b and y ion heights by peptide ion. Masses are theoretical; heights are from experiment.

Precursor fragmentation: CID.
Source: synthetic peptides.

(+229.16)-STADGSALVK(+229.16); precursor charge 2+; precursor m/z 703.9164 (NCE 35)
604.314;100 b4
803.519;97 y6
376.276;41 y1
932.489;21 b8
1031.557;21 b9
475.344;19 y2
819.405;14 b7
588.428;13 y3
659.465;13 y4
918.546;12 y7
489.287;10 b3
989.583;9 y8
661.335;8 b5
748.367;8 b6
1090.631;8 y9
418.250;7 b2
746.497;7 y5
317.202;6 b1
373.752;1 y5²⁺
402.263;1 y6²⁺
459.777;1 y7²⁺

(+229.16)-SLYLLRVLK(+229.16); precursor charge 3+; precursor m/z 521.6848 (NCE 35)
489.360;100 y2
488.313;78 b6²⁺
376.276;77 y1
706.434;76 b4
588.428;73 y3
593.350;46 b3
594.389;25 b8²⁺
623.926;25 y8²⁺
537.847;18 b7²⁺
819.518;18 b5
567.384;16 y7²⁺
430.286;13 b2
485.852;12 y6²⁺
317.202;9 b1
429.310;7 y5²⁺
372.768;5 y4²⁺
188.642;4 y1²⁺
1187.771;2 b8
245.184;1 y2²⁺
744.529;1 y4
975.619;1 b6
1074.687;1 b7

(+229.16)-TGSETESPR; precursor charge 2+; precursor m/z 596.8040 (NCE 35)
834.404;100 b6
359.204;75 y3
1018.489;60 b8
589.294;54 y5
921.436;48 b7
431.699;41 y8²⁺
403.188;37 y7²⁺
175.119;34 y1
475.271;25 b3
604.314;24 b4
272.172;22 y2
388.239;22 b2
488.246;20 y4
862.390;20 y8
705.362;16 b5
805.369;16 y7
331.218;10 b1
295.151;6 y5²⁺
244.627;4 y4²⁺
718.337;4 y6

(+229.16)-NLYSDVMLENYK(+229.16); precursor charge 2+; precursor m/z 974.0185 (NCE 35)
822.419;100 b5
1125.618;66 y7
1026.549;34 y6
653.382;32 y3
895.509;32 y5
921.488;32 b6
1327.677;32 y9
1052.528;30 b7
782.425;26 y4
457.297;23 b2
620.361;22 b3
1490.740;22 y10
1294.655;21 b9
1165.612;19 b8
344.213;18 b1
1240.645;14 y8
376.276;13 y1
539.339;13 y2
707.393;10 b4
1408.698;9 b10
1603.824;8 y11
1571.761;7 b11

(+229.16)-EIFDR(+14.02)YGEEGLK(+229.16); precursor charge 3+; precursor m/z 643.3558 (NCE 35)
597.838;100 y8²⁺
734.392;45 b4
546.381;37 y3
785.427;29 y11²⁺
627.322;28 b8²⁺
619.365;27 b3
691.843;25 b9²⁺
376.276;21 y1
675.424;20 y4
472.297;13 b2
359.213;11 b1
452.758;11 b5²⁺
728.885;11 y10²⁺
861.488;10 y6
776.896;9 b11²⁺
489.360;7 y2
720.354;7 b10²⁺
1024.551;7 y7
562.801;4 b7²⁺
512.779;3 y7²⁺
534.290;3 b6²⁺
655.351;3 y9²⁺
804.466;3 y5

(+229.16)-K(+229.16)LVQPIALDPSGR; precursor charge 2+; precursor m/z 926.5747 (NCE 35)
1436.924;100 b9
416.225;70 y4
587.428;14 b1
799.581;10 b3
718.966;9 b9²⁺
1265.721;8 y12
700.512;5 b2
1321.897;5 b8
1053.569;4 y10
1208.813;4 b7
839.519;3 b12²⁺
1137.776;3 b6
1152.637;3 y11
531.252;2 y5
604.910;2 b7²⁺
715.373;2 y7
811.008;2 b11²⁺
1678.030;2 b12
569.392;1 b6²⁺
661.452;1 b8²⁺
927.639;1 b4

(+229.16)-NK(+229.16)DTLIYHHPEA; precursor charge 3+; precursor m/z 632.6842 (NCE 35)
790.951;100 b9²⁺
722.422;80 b8²⁺
316.150;29 y3
776.920;27 y11²⁺
408.753;20 b3²⁺
653.892;16 b7²⁺
572.361;10 b6²⁺
227.108;7 y4²⁺
453.209;5 y4
515.818;5 b5²⁺
598.291;4 y10²⁺
1080.547;4 y9
590.268;3 y5
1306.777;3 b7
459.276;2 b4²⁺
816.498;2 b3
1143.714;2 b6
540.777;1 y9²⁺
753.331;1 y6
1443.836;1 b8

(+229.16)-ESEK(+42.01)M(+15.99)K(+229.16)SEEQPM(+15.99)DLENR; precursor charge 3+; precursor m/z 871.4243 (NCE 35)
1041.492;100 b13²⁺
531.289;97 y4
797.905;63 b9²⁺
861.935;39 b10²⁺
1162.556;36 b15²⁺
733.384;32 b8²⁺
289.162;22 y2
890.404;19 y7
575.287;16 b3
1019.493;16 y14²⁺
1098.034;14 b14²⁺
1219.577;13 b16²⁺
1127.530;12 y16²⁺
1147.505;12 y9
359.213;10 b1
668.863;10 b7²⁺
1018.462;10 y8
1084.014;10 y15²⁺
625.347;7 b6²⁺
646.315;7 y5
745.393;7 b4
983.979;7 b12²⁺
418.204;5 y3
892.428;5 b5
860.922;4 y12²⁺
934.440;4 y13²⁺
1276.547;4 y10
1363.579;3 y11
445.705;2 y7²⁺
446.245;2 b2
793.351;2 y6
574.256;1 y9²⁺
1594.803;1 b9
1722.862;1 b10

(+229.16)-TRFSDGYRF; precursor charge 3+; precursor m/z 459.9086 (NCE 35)
418.727;100 b5²⁺
542.272;50 y4
528.769;12 b7²⁺
447.238;8 b6²⁺
446.203;7 y7²⁺
657.299;7 y5
244.163;6 b2²⁺
361.213;4 b4²⁺
485.251;4 y3
606.820;4 b8²⁺
744.331;4 y6
166.086;3 y1
331.218;3 b1
322.187;2 y2
372.669;2 y6²⁺
524.254;2 y8²⁺
891.400;2 y7

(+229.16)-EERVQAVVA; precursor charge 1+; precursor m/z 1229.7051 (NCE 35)
871.484;100 b5
742.457;26 y7
1140.657;26 b8
1041.589;13 b7
644.357;8 b3
743.425;5 b4
942.521;5 b6
488.255;3 b2
359.213;1 b1
487.287;1 y5

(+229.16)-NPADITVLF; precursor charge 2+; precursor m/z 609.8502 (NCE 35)
940.530;100 b7
279.170;45 y2
740.414;14 b5
479.286;9 y4
592.370;9 y5
841.462;9 b6